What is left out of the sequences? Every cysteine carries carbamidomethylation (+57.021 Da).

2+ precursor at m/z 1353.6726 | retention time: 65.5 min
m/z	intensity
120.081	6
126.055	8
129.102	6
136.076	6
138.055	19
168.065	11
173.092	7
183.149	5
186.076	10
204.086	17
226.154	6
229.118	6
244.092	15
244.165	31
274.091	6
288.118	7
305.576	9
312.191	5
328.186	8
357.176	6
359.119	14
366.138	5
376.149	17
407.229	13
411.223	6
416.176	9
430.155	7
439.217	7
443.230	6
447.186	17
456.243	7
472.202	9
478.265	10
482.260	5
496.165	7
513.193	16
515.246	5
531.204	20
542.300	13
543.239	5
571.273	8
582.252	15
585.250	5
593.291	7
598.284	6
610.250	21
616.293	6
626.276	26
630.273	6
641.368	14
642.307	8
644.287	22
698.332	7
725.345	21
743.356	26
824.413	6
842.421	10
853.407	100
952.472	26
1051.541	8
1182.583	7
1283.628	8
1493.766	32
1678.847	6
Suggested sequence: TADQDLVVDAGQPLTMVVPYDAYPK - very high, 99%
Molecular formula: C121H188N28O40S
Explained intensity: 77%
Backbone bonds with an ion: 18 of 24
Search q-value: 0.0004
From protein: Titin (Ttn, A2ASS6)
Taxon: Mus musculus
Measured neutral mass: 2705.331 Da
Interpreted peaks: y1-18 = 129.102; imm(Y) = 136.076; b2 = 173.092; y2-18 = 226.154; internal DL = 229.118; internal DQ = 244.092; y2 = 244.165; b3 = 288.118; internal PLT = 312.191; internal DLV = 328.186; internal QDL = 357.176; internal DQD = 359.119; internal PYD = 376.149; y3 = 407.229; b4 = 416.176; internal ADQD = 430.155; internal PLTM = 443.230; internal PYDA = 447.186; internal QDLV = 456.243; internal DQDL = 472.202; y4 = 478.265; b5-18 = 513.193; b5 = 531.204; internal PLTMV = 542.300; y5 = 593.291; internal PYDAY = 610.250; a6 = 616.293; b6-18 = 626.276; internal PLTMVV = 641.368; b6 = 644.287; b7-18 = 725.345; b7 = 743.356; b8-18 = 824.413; b8 = 842.421; y7 = 853.407; y8 = 952.472; y9 = 1051.541; y10 = 1182.583; y11 = 1283.628; y13 = 1493.766; y15 = 1678.847

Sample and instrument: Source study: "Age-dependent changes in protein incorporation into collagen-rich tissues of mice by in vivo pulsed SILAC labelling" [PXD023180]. Species: Mus musculus. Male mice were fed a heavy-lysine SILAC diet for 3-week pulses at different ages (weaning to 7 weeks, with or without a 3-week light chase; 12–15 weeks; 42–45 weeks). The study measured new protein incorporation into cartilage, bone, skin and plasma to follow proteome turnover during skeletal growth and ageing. Proteins were digested with trypsin. Fragmentation: HCD.